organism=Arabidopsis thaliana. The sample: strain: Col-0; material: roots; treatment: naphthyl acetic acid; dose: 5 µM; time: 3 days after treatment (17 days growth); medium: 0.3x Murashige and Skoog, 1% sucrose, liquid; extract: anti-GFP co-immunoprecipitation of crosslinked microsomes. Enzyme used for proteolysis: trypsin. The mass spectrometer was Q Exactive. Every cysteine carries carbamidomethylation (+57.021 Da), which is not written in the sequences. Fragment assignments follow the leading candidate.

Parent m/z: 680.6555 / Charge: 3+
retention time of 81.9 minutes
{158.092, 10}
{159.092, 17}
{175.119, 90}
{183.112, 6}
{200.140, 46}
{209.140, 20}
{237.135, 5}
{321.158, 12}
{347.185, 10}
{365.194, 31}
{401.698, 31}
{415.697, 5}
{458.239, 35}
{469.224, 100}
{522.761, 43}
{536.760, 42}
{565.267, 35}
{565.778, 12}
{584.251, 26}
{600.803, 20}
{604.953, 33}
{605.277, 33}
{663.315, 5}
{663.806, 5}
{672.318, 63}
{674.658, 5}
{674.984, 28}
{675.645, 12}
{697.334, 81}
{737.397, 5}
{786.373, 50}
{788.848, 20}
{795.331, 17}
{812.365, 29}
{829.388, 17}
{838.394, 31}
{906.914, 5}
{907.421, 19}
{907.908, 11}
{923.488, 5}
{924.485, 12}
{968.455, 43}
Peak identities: {"175.119": "y1 +R", "469.224": "y3 +MY", "584.251": "y4 +D", "697.334": "y5 +L", "812.365": "y6 +D", "968.455": "y8 +GV", "788.848": "y13²⁺", "838.394": "y14²⁺ +V", "906.914": "y15²⁺ +H", "365.194": "b3 +NLH", "536.760": "b9²⁺", "565.267": "b10²⁺ +G", "672.318": "b12²⁺ +VD", "786.373": "b14²⁺ +LD", "158.092": "y1-NH3", "321.158": "y2-NH3", "795.331": "y6-NH3", "829.388": "y14-H2O²⁺", "347.185": "b3-H2O", "663.315": "b12-H2O²⁺", "663.806": "b12-NH3²⁺", "200.140": "a2", "674.658": "prec-H2O³⁺", "674.984": "prec-NH3³⁺", "209.140": "HV-CO internal", "237.135": "HV internal"}
Potential peptides:
1. NLHVLSQLEGVDLDMYR with a calcium ion in place of two protons (+37.947 Da) (unlocalised) | 90%
Observed mass: 2038.945 Da